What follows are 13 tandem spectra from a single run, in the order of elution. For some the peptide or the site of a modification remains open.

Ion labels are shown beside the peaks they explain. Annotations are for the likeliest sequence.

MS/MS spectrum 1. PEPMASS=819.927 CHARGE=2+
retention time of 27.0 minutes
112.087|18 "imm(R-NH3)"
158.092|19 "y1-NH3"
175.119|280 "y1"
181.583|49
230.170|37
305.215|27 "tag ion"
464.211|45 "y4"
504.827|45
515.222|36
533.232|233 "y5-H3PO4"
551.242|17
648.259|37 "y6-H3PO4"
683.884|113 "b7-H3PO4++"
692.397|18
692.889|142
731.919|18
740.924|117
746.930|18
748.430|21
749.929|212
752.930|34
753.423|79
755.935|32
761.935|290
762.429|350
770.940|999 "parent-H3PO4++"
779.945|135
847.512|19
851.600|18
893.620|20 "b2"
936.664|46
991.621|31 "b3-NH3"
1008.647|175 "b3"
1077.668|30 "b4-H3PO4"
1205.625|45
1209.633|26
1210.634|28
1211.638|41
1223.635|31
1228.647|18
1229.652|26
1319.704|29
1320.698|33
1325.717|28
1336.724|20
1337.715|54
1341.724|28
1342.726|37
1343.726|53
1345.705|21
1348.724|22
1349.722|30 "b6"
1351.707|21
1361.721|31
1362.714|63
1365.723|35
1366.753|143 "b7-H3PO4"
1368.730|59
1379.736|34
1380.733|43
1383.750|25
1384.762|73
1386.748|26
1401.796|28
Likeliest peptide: (tmtpro)-K(tmtpro)RDS(ph)SSDR
Probability: 0.95
From protein: High molecular weight rhoptry protein 3 (RhopH3, Q8I395); Residues: 875-882; Order not fixed by the main ion series: K1-R2

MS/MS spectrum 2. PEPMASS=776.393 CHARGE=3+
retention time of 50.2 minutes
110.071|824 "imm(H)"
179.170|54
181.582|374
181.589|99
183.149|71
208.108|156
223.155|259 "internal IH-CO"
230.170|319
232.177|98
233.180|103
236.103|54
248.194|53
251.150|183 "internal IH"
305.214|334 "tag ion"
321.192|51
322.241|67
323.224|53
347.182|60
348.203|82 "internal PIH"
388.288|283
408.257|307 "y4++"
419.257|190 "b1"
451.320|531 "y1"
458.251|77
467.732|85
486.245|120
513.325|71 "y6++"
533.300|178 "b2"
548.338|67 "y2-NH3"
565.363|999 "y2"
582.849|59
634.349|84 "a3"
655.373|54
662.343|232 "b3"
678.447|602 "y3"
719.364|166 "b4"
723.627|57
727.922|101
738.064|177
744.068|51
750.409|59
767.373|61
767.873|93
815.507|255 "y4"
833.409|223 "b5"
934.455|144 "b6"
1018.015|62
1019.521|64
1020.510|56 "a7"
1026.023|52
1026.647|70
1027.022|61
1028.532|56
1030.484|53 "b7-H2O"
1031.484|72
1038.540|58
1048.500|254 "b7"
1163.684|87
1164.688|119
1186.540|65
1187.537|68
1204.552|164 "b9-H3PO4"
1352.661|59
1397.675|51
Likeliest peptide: (tmtpro)-NNEGNTNSS(ph)PIHINK(tmtpro)
Probability: 0.85
Lower-ranked matches: (tmtpro)-NNEGNTNS(ph)SPIHINK(tmtpro) (prob. 0.10)
The site of the modification is ambiguous.
From protein: Uncharacterized protein (PF3D7_1440000, Q8IL70); Residues: 415-429; Order not fixed by the main ion series: S8-S9, P10-I11

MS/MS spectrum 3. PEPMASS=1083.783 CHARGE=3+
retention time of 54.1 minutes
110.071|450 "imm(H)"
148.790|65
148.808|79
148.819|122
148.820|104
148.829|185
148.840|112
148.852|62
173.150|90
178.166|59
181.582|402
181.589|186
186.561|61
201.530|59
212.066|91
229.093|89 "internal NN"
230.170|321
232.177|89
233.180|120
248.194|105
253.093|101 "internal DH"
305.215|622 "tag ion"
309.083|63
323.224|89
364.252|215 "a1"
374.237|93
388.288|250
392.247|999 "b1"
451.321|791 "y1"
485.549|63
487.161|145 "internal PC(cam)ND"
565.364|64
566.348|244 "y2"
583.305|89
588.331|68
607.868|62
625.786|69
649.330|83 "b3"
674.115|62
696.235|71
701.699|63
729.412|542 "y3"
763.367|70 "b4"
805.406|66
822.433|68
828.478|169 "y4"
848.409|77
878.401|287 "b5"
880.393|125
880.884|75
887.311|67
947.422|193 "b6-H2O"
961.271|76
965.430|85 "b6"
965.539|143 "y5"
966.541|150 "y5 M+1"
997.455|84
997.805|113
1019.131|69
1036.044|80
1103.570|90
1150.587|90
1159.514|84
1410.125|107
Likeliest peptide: (tmtpro)-SPC(cam)NDSPNHS(ph)FNNM(ox)S(ph)DHVYDK(tmtpro)
Probability: 0.40
Lower-ranked matches: (tmtpro)-SPC(cam)NDS(ph)PNHS(ph)FNNM(ox)SDHVYDK(tmtpro) (prob. 0.40); (tmtpro)-SPC(cam)NDS(ph)PNHSFNNM(ox)S(ph)DHVYDK(tmtpro) (prob. 0.20)
The site of the modification is ambiguous.
From protein: Vacuolar protein sorting-associated protein 9, putative (PF3D7_0815800, Q8IAZ5); Residues: 616-636

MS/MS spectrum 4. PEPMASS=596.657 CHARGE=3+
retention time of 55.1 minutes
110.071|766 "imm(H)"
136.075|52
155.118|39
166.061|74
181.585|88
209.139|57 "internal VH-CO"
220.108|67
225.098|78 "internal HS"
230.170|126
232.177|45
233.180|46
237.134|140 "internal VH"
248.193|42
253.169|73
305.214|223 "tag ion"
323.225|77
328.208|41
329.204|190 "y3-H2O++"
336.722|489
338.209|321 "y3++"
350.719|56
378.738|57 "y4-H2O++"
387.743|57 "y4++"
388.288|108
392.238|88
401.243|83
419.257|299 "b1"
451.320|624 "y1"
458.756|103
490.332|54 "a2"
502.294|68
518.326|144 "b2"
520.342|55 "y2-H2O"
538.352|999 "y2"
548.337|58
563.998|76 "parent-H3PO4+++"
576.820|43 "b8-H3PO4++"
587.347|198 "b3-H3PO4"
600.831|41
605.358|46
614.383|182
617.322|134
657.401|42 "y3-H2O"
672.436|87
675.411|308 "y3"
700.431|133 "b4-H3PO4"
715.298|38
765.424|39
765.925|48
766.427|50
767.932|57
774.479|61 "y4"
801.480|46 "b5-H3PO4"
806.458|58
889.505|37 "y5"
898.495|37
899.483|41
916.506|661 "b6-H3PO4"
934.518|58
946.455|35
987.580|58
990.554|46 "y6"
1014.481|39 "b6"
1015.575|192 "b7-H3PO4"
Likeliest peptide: (tmtpro)-NVS(ph)ITDVHSK(tmtpro)
Probability: 0.95
From protein: Peptidyl-prolyl cis-trans isomerase (PF3D7_0803000, Q8IAN0); Residues: 478-487; Order not fixed by the main ion series: S3-I4

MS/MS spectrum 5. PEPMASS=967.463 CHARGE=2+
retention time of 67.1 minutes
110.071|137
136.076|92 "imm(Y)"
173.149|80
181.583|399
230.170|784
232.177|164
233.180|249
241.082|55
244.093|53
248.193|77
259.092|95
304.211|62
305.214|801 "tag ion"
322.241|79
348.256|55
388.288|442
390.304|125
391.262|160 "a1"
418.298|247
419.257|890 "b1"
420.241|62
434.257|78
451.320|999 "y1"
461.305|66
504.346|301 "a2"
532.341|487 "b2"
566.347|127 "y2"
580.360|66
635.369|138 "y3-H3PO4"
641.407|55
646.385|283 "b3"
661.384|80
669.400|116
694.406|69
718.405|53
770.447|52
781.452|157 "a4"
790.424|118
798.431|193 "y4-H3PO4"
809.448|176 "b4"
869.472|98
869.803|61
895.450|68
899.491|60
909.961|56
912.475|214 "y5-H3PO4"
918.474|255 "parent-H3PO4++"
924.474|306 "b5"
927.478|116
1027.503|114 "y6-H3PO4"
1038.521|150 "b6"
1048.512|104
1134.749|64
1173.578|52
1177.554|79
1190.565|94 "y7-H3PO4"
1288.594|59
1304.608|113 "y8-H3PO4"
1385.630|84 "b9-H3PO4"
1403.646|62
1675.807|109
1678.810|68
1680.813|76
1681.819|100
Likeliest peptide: (tmtpro)-NINYDNYS(ph)DK(tmtpro)
Probability: 0.99
From protein: Transcription elongation factor SPT6, putative (PF3D7_1406200, Q8IM32); Residues: 1807-1816; Order not fixed by the main ion series: Y7-S8

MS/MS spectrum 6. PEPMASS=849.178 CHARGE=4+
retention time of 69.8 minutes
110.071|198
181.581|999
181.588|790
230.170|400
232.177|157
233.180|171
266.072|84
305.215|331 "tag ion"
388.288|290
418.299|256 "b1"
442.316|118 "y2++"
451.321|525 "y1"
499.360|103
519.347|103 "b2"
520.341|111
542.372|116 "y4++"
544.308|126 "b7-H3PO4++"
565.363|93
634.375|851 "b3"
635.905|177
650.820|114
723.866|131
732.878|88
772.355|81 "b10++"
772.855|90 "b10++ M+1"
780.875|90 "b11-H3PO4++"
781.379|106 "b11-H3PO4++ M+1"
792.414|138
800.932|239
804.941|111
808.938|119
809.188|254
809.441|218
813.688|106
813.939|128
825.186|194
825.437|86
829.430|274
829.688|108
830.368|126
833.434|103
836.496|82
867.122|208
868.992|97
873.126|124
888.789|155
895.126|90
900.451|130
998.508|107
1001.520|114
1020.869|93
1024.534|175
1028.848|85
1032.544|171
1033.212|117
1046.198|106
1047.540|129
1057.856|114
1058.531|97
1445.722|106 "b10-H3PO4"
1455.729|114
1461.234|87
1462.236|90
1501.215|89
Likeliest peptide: (tmtpro)-ITDIRS(ph)DNEDDSTSTM(ox)ESIK(tmtpro)K(tmtpro)
Probability: 0.90
From protein: Translocation associated membrane protein, putative (PF3D7_1403700, Q8IM57); Residues: 337-357; Order not fixed by the main ion series: I4-D10, D11-E17, S18-I19

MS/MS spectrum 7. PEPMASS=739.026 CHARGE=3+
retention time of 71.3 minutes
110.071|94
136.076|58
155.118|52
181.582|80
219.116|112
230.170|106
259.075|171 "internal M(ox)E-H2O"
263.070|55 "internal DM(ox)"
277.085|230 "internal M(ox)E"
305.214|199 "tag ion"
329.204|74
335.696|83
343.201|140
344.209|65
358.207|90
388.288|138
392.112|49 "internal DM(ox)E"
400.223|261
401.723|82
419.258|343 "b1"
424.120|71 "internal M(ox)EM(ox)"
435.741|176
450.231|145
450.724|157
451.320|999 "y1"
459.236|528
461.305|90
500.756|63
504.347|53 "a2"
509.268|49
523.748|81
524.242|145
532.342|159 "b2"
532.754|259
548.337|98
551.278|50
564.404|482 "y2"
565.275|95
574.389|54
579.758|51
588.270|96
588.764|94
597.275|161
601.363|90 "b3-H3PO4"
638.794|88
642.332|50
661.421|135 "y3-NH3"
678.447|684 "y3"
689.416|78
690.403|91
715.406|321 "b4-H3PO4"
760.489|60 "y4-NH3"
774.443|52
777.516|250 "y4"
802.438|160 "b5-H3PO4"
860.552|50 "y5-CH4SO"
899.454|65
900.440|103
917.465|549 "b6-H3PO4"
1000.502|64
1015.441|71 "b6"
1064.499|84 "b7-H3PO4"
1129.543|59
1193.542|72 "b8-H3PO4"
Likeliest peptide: (tmtpro)-NIS(ph)NSDM(ox)EM(ox)VNLK(tmtpro)
Probability: 0.95
From protein: Protein CINCH (PF3D7_0407800, Q9U0K8); Residues: 1873-1885; Order not fixed by the main ion series: S3-D6, M7-M9

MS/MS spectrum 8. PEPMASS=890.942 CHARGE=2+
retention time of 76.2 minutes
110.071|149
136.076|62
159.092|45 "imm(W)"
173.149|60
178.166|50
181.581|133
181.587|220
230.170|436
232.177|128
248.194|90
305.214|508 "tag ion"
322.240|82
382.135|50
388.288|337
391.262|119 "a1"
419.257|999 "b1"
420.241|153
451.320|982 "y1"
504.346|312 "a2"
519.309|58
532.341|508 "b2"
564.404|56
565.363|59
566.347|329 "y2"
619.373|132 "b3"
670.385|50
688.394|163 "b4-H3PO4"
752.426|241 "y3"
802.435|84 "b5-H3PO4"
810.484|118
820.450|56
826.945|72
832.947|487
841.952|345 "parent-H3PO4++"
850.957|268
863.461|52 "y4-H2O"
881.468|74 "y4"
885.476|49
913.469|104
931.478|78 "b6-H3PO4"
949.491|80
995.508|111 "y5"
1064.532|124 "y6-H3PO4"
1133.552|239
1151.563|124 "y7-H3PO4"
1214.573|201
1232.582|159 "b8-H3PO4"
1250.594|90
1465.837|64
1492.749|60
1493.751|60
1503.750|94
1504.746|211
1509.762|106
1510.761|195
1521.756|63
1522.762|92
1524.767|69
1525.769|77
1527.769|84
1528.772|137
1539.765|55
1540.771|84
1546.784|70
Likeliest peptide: (tmtpro)-NISS(ph)NEWDK(tmtpro)
Probability: 0.99
From protein: Kinesin-like protein KIN-8B (PF3D7_0111000, Q8I235); Residues: 452-460; Order not fixed by the main ion series: none

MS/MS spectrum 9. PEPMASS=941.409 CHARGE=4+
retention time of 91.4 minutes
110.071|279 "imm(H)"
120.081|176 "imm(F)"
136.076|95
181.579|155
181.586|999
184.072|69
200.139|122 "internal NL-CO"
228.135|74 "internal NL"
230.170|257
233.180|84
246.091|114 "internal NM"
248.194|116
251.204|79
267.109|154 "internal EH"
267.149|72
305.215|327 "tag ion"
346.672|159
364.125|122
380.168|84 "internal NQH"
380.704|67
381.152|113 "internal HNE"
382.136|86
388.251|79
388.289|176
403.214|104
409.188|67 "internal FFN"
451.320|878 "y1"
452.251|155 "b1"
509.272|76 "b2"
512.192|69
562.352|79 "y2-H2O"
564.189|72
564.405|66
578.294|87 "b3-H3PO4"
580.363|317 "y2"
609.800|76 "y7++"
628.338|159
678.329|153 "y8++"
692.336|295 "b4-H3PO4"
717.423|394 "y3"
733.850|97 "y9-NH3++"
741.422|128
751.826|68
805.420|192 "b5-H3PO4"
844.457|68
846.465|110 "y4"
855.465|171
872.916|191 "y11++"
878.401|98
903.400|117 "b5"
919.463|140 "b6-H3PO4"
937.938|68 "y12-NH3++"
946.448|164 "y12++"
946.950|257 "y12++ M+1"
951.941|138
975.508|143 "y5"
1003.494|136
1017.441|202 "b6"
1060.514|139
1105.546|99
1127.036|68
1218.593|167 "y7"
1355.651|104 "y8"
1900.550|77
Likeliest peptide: (tmtpro)-M(ox)GS(ph)NLNTS(ph)NNMNIFFNQHNEEEHEK(tmtpro)
Probability: 0.85
Lower-ranked matches: (tmtpro)-M(ox)GS(ph)NLNT(ph)SNNMNIFFNQHNEEEHEK(tmtpro) (prob. 0.15)
The site of the modification is ambiguous.
From protein: J domain-containing protein (PF3D7_1142100, Q8IHU4); Residues: 2026-2050; Order not fixed by the main ion series: S3-L5, T7-I13, F15-Q17, N19-E20

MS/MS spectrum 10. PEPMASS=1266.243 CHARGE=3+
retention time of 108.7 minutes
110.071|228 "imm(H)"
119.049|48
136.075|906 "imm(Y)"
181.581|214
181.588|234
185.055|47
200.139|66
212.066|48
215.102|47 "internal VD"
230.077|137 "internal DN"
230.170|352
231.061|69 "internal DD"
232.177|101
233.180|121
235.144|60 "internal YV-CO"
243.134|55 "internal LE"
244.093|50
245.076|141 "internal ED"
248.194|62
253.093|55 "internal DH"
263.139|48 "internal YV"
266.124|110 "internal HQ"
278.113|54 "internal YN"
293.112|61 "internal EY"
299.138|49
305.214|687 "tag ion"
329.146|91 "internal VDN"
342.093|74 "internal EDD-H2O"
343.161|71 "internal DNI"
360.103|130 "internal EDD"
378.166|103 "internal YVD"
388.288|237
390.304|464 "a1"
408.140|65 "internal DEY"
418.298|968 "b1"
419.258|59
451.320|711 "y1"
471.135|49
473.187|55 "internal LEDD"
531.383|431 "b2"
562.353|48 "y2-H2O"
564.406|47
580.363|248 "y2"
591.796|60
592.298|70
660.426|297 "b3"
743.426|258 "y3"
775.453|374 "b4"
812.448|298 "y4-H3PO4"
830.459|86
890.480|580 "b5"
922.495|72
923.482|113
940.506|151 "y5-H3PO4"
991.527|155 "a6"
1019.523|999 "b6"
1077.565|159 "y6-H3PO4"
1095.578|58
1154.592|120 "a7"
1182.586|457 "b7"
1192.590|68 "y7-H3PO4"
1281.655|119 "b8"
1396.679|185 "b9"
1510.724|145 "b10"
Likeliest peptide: (tmtpro)-ILEDDEYVDNIYYNNTNNDHQS(ph)YEK(tmtpro)
Probability: 0.98
From protein: Uncharacterized protein (PF3D7_0407700, Q9U0K9); Residues: 1183-1207; Order not fixed by the main ion series: I11-S22

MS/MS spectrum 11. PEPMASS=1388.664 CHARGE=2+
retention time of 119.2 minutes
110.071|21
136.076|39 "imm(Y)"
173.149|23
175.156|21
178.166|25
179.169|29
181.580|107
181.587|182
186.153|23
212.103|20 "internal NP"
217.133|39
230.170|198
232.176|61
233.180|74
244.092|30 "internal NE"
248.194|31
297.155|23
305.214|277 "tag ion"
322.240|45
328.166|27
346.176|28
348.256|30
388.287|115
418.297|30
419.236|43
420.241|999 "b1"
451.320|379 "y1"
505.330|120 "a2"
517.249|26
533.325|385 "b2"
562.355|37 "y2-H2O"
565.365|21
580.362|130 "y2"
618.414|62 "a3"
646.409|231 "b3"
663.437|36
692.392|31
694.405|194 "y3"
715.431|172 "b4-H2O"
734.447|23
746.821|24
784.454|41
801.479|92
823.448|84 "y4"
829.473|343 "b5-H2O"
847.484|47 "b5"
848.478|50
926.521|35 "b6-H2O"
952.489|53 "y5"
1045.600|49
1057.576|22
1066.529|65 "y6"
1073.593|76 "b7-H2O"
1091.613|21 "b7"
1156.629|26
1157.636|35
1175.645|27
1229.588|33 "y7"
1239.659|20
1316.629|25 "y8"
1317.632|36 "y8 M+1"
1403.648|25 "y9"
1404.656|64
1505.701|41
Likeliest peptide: (tmtpro)-DILSNPFT(ph)TSSYNEENEK(tmtpro)
Probability: 0.30
Lower-ranked matches: (tmtpro)-DILSNPFTT(ph)SSYNEENEK(tmtpro) (prob. 0.30); (tmtpro)-DILS(ph)NPFTTSSYNEENEK(tmtpro) (prob. 0.30)
The site of the modification is ambiguous.
From protein: Uncharacterized protein (PF3D7_0822900, Q8IB63); Residues: 472-489

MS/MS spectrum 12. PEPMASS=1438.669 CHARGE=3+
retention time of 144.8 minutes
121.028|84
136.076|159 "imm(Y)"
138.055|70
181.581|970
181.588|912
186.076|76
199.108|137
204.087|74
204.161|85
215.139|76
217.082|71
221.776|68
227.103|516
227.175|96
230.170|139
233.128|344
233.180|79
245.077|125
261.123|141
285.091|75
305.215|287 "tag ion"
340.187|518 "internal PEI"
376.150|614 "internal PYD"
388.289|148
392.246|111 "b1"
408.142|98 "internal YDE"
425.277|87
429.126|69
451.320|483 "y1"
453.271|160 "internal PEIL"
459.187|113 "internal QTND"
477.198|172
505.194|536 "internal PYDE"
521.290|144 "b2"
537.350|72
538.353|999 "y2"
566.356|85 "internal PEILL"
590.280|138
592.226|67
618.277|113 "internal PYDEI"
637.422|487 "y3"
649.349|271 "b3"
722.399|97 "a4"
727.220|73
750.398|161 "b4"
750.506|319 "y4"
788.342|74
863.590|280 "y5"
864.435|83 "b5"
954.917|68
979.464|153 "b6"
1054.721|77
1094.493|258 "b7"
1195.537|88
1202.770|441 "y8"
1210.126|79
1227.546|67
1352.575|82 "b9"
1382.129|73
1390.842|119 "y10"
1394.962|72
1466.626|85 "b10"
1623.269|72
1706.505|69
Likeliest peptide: (tmtpro)-SEQTNDDEENS(ph)DTDNDLPYDEISTPEILLVSK(tmtpro)
Probability: 0.40
Lower-ranked matches: (tmtpro)-SEQTNDDEENSDT(ph)DNDLPYDEISTPEILLVSK(tmtpro) (prob. 0.20); (tmtpro)-SEQTNDDEENSDTDNDLPY(ph)DEISTPEILLVSK(tmtpro) (prob. 0.15); (tmtpro)-SEQTNDDEENSDTDNDLPYDEIST(ph)PEILLVSK(tmtpro) (prob. 0.15)
The site of the modification is ambiguous.
From protein: Voldacs domain-containing protein, putative (PF3D7_1333800, A0A5K1K8U1); Residues: 148-179

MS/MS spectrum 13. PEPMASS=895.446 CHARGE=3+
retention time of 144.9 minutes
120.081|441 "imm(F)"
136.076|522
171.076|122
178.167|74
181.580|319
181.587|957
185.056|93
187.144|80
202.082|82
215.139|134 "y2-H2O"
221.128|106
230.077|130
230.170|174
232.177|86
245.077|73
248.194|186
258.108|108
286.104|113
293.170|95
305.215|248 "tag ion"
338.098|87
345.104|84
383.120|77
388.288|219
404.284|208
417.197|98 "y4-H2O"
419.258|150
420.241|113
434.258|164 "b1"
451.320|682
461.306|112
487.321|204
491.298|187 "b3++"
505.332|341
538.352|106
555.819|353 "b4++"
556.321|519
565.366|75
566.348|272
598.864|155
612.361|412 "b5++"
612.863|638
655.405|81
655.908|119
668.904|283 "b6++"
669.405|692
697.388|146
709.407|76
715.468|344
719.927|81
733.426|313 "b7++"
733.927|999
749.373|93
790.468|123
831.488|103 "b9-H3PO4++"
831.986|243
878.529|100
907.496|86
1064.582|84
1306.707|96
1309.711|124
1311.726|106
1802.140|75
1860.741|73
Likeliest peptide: (tmtpro)-EK(tmtpro)DEIIEIT(ph)FNDNDSTI
Probability: 0.50
Lower-ranked matches: (tmtpro)-EK(tmtpro)DEIIEITFNDNDST(ph)I (prob. 0.20); (tmtpro)-EK(tmtpro)DEIIEITFNDNDS(ph)TI (prob. 0.15)
The site of the modification is ambiguous.
From protein: Reticulocyte-binding protein homolog 2a (RH2a, Q8IDX6); Residues: 3114-3130

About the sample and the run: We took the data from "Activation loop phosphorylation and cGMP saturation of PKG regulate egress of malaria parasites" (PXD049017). The specimen is from Plasmodium falciparum 3D7. The sample: strain: 3D7; material: schizonts; treatment: compound 2 for 2 h then washout for 15 min; extract: phosphopeptides (SMOAC TiO2 and Fe-NTA), high pH reversed-phase fraction; tmt mix: PKG-GFP control, pkg T695A and pkg T695E lines (rapamycin treated), 3 biological x 2 technical replicates; fraction: 4. Digestion of the proteins employed trypsin. Instrument used: Orbitrap Eclipse. Fragmentation used: HCD.